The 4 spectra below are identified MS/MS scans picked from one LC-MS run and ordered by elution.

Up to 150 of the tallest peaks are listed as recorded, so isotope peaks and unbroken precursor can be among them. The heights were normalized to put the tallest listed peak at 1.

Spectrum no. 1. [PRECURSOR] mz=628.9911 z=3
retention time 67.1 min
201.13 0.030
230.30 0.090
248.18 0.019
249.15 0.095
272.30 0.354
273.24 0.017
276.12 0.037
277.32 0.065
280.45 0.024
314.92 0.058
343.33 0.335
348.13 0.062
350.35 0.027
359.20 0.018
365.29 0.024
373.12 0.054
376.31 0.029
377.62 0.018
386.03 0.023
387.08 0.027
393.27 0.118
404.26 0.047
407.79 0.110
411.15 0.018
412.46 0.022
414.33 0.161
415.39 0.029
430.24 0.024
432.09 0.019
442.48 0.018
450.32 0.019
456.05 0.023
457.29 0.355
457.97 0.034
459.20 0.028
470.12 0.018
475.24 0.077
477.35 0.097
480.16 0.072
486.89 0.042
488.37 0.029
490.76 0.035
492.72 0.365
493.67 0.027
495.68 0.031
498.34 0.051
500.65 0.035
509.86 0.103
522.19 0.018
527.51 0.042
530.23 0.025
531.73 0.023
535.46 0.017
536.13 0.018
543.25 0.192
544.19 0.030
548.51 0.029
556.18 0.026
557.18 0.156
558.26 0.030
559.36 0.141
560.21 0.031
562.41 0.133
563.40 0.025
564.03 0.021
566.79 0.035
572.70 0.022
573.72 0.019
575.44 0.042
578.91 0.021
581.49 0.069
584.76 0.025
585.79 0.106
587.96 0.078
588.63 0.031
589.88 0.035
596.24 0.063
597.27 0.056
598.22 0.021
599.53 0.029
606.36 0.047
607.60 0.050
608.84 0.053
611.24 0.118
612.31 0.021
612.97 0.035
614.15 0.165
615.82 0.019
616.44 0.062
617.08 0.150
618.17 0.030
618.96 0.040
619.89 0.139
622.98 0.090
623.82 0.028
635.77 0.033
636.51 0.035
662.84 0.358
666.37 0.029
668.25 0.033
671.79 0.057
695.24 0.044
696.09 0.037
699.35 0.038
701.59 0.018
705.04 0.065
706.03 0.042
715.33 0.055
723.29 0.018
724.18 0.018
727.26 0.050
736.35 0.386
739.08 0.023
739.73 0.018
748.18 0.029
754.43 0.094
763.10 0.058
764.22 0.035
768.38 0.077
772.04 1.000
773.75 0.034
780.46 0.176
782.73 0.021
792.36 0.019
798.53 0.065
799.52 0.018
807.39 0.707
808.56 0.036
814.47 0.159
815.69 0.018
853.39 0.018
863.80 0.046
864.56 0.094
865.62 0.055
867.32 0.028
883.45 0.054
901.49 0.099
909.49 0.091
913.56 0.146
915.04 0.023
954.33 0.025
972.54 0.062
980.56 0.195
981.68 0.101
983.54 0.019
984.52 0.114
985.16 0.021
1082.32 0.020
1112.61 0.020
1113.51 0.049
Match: (+229.16)-AGAAQADVAEGTAEAAPR
Probability: 99%
Fragment matches: y2+ = 272.30 | y3+ = 343.33 | b7++ = 407.79 | y4+ = 414.33 | y4+ 13C = 415.39 | b8++ = 457.29 | b9++ = 492.72 | y5+ = 543.25 | y5+ 13C = 544.19 | b10++ = 557.18 | b11++ = 585.79 | b5-NH3+ = 611.24 | b5-NH3+ 13C = 612.31 | y6+ = 614.15 | precursor-H2O+++ = 622.98 | b13-H2O++ = 662.84 | b6+ = 699.35 | y7+ = 715.33 | b14++ = 736.35 | y8-H2O+ = 754.43 | b15++ = 772.04 | b16++ = 807.39 | b7+ = 814.47 | y9+ = 901.49 | b8+ = 913.56 | y10+ = 972.54 | b9+ = 984.52

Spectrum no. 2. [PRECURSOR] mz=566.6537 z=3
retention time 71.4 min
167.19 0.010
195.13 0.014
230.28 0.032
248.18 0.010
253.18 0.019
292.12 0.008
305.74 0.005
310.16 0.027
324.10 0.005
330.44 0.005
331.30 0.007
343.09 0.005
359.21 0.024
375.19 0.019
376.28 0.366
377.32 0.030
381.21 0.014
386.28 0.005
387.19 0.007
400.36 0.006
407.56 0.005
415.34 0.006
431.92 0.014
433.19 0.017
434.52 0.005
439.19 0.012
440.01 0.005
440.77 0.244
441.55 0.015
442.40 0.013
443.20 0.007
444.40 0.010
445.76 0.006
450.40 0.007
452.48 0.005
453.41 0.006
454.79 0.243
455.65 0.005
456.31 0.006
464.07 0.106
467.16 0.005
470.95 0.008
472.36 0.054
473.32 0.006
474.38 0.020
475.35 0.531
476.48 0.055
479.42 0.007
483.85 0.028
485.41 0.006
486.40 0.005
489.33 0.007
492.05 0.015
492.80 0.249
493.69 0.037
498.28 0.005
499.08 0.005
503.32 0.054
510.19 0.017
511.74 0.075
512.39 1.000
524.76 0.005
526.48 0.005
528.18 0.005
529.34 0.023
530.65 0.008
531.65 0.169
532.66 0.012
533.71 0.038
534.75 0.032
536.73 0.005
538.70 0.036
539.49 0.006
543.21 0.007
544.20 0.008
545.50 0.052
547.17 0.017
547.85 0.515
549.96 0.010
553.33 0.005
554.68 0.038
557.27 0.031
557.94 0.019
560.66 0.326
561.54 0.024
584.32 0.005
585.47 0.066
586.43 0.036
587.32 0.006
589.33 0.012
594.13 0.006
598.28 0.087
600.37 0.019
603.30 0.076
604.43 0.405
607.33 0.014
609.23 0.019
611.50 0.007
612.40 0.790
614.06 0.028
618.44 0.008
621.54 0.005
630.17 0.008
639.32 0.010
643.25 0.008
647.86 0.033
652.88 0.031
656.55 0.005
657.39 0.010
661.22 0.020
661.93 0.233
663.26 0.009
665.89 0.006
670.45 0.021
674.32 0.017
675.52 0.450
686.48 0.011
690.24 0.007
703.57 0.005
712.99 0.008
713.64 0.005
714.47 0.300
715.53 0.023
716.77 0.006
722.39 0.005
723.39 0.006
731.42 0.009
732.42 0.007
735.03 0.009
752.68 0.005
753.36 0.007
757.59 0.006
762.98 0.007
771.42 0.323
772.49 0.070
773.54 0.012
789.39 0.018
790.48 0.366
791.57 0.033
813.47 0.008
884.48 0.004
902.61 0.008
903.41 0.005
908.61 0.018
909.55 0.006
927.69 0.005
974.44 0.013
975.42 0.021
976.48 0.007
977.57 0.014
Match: (+229.16)-EILEGHDAEVK(+229.16)
Probability: 99%
Fragment matches: b1+ = 359.21 | y1+ = 376.28 | b6++ = 454.79 | y6++ = 464.07 | b2+ = 472.36 | b2+ 13C = 473.32 | y2+ = 475.35 | y2+ 13C = 476.48 | y7-H2O++ = 483.85 | y7++ = 492.80 | b7-H2O++ = 503.32 | b7++ = 512.39 | b8++ = 547.85 | precursor-H2O+++ = 560.66 | b3+ = 585.47 | b9-H2O++ = 603.30 | y3+ = 604.43 | b9++ = 612.40 | y9++ = 614.06 | b10-H2O++ = 652.88 | y10++ = 670.45 | y4+ = 675.52 | b4+ = 714.47 | b4+ 13C = 715.53 | b5+ = 771.42 | y5+ = 790.48 | y5+ 13C = 791.57

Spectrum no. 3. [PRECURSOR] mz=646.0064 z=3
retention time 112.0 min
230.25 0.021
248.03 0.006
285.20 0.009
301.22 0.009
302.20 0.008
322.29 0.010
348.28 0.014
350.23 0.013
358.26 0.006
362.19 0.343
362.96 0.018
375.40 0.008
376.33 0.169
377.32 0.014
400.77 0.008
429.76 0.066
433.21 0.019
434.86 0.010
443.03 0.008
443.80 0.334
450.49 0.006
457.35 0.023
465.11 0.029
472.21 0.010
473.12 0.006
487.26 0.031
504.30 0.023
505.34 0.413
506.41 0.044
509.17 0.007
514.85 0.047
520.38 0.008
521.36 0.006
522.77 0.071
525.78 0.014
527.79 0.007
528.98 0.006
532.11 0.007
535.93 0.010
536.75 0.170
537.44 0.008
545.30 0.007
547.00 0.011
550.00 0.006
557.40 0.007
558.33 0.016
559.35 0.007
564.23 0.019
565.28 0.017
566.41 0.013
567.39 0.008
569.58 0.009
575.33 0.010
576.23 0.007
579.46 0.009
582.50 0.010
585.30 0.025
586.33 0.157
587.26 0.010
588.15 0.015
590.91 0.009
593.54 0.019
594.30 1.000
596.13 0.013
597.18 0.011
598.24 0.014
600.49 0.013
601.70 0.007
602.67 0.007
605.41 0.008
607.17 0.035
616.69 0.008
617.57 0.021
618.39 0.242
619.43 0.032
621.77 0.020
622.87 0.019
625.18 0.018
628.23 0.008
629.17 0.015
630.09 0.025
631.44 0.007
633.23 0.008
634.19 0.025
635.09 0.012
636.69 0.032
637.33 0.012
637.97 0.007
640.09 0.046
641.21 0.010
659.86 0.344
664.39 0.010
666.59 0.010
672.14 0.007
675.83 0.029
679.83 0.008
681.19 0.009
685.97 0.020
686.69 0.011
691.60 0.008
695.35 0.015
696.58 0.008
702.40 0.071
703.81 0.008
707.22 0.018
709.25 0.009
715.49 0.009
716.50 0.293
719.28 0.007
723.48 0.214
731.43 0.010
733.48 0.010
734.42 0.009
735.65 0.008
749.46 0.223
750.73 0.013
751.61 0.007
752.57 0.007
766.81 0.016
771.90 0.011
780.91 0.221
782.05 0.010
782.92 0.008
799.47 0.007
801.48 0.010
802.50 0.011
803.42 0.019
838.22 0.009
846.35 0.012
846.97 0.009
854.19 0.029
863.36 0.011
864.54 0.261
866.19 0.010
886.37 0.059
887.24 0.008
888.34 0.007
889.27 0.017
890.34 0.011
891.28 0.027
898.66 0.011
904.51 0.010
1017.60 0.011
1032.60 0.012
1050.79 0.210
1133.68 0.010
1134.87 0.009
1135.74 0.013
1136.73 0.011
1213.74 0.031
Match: (+229.16)-AGVEHYWDMLEK(+229.16)
Probability: 99%
Fragment matches: b5++ = 362.19 | y1+ = 376.33 | y1+ 13C = 377.32 | b6++ = 443.80 | b3+ = 457.35 | y2-H2O+ = 487.26 | y2+ = 505.34 | y2+ 13C = 506.41 | b7++ = 536.75 | b8-H2O++ = 585.30 | b4+ = 586.33 | b4+ 13C = 587.26 | b8++ = 594.30 | y3+ = 618.39 | y3+ 13C = 619.43 | precursor-H2O+++ = 640.09 | b9++ = 659.86 | y8++ = 675.83 | b10++ = 716.50 | b5+ = 723.48 | y4+ = 749.46 | b11++ or y10-H2O++ = 780.91 | y5+ = 864.54 | b6+ = 886.37 | b6+ 13C = 887.24 | y7+ = 1213.74

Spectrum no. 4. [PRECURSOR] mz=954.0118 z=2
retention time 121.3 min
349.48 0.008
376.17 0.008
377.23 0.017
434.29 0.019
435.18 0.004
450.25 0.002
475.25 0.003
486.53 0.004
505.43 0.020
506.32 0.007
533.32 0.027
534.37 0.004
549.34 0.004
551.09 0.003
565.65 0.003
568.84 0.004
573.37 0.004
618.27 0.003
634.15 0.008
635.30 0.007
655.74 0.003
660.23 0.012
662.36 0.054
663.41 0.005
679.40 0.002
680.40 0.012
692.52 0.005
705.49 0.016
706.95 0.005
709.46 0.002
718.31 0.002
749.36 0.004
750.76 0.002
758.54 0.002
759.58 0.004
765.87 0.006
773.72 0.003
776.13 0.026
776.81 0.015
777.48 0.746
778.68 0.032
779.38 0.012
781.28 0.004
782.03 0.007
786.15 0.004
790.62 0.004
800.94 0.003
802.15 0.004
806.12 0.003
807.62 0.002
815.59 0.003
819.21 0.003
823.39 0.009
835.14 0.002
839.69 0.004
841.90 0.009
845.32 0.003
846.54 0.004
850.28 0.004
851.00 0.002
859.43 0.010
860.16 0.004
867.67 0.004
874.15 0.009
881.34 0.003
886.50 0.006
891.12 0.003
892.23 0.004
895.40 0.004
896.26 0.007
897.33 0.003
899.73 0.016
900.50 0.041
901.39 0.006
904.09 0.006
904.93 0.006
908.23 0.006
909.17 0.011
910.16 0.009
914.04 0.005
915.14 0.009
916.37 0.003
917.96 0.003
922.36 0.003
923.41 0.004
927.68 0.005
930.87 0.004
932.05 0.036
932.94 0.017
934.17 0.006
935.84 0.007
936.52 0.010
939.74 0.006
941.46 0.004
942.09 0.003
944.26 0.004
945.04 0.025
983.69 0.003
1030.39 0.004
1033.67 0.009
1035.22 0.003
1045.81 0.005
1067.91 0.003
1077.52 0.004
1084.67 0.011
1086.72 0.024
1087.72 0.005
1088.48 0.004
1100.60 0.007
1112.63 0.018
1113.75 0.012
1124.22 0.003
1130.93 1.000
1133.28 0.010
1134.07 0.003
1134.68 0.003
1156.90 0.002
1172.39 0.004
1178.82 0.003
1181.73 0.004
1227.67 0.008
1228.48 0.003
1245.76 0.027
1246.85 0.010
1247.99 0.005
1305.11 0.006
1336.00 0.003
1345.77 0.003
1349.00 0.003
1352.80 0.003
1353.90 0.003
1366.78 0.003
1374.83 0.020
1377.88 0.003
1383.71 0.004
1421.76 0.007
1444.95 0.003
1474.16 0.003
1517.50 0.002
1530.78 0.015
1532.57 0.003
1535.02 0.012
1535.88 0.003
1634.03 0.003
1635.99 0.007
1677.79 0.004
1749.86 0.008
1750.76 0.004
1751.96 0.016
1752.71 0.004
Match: (+229.16)-FGVEDPPLYSSITPR
Probability: 99%
Fragment matches: b3+ = 533.32 | b3+ 13C = 534.37 | b4+ = 662.36 | b4+ 13C = 663.41 | b5+ = 777.48 | b5+ 13C = 778.68 | precursor-H2O++ = 945.04 | y11+ = 1245.76 | y11+ 13C = 1246.85

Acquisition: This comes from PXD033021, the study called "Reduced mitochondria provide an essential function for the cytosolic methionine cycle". Species: Paratrimastix pyriformis. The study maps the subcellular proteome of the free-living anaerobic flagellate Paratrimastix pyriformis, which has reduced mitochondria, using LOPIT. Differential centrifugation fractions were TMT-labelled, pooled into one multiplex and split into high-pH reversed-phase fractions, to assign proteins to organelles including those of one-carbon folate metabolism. The sample: material: cells; tmt channels: differential centrifugation subcellular fractions (LOPIT). Proteolysis: trypsin. How were the spectra acquired? On Orbitrap Fusion, using CID. Expect fragment mass errors of up to 0.5 m/z.